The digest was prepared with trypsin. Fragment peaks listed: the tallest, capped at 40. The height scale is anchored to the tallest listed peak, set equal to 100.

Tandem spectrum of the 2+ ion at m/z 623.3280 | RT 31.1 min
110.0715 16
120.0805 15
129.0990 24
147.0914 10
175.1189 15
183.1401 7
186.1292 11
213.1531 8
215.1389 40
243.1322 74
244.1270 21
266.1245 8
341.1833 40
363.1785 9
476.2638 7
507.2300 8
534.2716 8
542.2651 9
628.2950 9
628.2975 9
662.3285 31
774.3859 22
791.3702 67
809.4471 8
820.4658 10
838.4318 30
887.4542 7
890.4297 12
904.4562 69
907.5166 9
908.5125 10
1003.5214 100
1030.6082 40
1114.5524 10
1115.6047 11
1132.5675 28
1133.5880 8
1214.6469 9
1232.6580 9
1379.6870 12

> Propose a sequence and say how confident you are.
IEVLEQEMVR (secure, 99%)

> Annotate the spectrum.
175.1189 = y1, 215.1389 = a2, 243.1322 = b2, 534.2716 = y4, 662.3285 = y5, 791.3702 = y6, 904.4562 = y7, 1003.5214 = y8, 1114.5524 = y9-H2O, 1132.5675 = y9

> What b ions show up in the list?
b2.

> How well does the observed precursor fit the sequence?
Theoretical m/z 623.3290; mass error -1.6 ppm.